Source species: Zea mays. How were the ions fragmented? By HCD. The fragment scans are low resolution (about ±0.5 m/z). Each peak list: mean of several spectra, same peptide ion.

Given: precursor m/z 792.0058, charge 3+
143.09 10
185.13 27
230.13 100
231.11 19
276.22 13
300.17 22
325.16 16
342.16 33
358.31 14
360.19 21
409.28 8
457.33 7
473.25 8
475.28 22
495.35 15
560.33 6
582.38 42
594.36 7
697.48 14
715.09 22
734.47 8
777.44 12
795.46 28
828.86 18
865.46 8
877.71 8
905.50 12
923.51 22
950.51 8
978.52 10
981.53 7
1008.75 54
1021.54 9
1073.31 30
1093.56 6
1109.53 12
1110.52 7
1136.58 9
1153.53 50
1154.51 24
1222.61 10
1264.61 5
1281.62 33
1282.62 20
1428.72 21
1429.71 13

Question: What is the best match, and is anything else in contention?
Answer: NDEIMDDLFKDDEPDSYANK, high, 99%

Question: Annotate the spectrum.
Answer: 495.35 y4; 582.38 y5; 697.48 y6; 923.51 y8; 1153.53 y10; 1281.62 y11; 1428.72 y12; 715.09 y12(2+); 828.86 y14(2+); 1008.75 y17(2+); 1073.31 y18(2+); 230.13 b2; 1093.56 b9; 777.44 y7-NH3; 905.50 y8-H2O; 1021.54 y9-NH3; 1264.61 y11-NH3; 877.71 y15-H2O(2+); 342.16 b3-NH3; 1154.51 y10 M+1; 1282.62 y11 M+1; 1429.71 y12 M+1